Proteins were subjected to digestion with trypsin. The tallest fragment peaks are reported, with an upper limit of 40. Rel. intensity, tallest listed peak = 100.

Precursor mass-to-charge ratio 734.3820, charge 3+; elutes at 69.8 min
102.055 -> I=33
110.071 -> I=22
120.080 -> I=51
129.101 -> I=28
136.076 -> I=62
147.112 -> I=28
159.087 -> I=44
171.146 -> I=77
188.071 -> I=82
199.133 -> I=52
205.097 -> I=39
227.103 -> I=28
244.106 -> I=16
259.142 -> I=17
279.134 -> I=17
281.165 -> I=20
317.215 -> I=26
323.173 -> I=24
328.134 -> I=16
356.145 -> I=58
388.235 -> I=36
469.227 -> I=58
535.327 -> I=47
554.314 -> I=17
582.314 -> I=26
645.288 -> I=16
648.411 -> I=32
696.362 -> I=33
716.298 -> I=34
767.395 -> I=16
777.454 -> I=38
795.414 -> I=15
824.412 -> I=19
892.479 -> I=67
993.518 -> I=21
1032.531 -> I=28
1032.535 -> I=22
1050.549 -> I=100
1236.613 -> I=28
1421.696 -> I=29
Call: VVPEELLGGAGEGTDELFAGLK
Probability: 90%
PTMs: none
Monoisotopic mass: 2200.1263 Da
Bonds covered: 10 of 21
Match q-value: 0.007
Precursor neutral mass: 2200.124 Da
Ion assignments: Imm-E at 102.055, Imm-F at 120.080, y1 at 147.112, a2 at 171.146, y3 at 317.215, internal PEE at 356.145, internal PEEL at 469.227, y5 at 535.327, internal PEELL at 582.314, y6 at 648.411, y7 at 777.454, y8 at 892.479, y9 at 993.518, y10-H2O at 1032.535, y10 at 1050.549, y12 at 1236.613, y15 at 1421.696